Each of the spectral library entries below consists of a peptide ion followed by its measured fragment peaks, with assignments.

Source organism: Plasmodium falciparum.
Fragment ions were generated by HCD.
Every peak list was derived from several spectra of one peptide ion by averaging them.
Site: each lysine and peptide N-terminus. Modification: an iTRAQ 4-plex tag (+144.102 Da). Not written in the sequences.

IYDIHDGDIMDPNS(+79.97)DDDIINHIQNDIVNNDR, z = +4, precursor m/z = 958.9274
110.072(55) Imm-H, 129.103(6), 136.076(21) Imm-Y, 145.108(14) cleaved tag, 159.092(5),
167.082(4), 175.119(24) y1, 183.150(4), 184.073(8), 185.092(6) int DP-CO,
200.140(7) int IN-CO, 201.124(6), 212.104(10) int PN, 213.087(4) int DP, 216.099(5),
223.156(4) int IH-CO, 226.083(5), 228.135(7) int IN, 229.093(6) int NN, 230.078(5) int ND,
244.093(5), 251.151(8) int IH, 252.110(7) int NH, 253.094(8) int HD, 258.194(7) b1,
288.084(6) int DGD, 291.216(35), 365.194(6) int INH, 366.177(4) int DIH, 393.718(11) b5²⁺,
396.152(6), 404.189(4) y3, 420.259(4), 425.143(10) int HDGD, 451.232(19) b6²⁺,
479.743(10) b7²⁺, 511.180(5), 518.234(11) y4, 536.287(67) b3, 536.756(5),
537.255(100) b8²⁺, 538.222(9), 579.801(16), 593.799(13) b9²⁺, 608.197(5),
617.302(11) y5, 626.208(11), 649.370(24) b4, 669.335(4) y11²⁺, 716.832(20) b11²⁺,
724.182(5) int PNS(+79.97)DDD, 730.387(19) y6, 739.291(5), 784.296(6), 845.413(5) y7,
901.460(6) b6, 929.398(4), 1070.497(8) y9-NH3, 1073.504(9) b8, 1087.516(19) y9,
1144.026(4), 1152.036(8) y20-H3PO4²⁺, 1200.601(10) y10, 1337.655(5) y11
How sure: 99%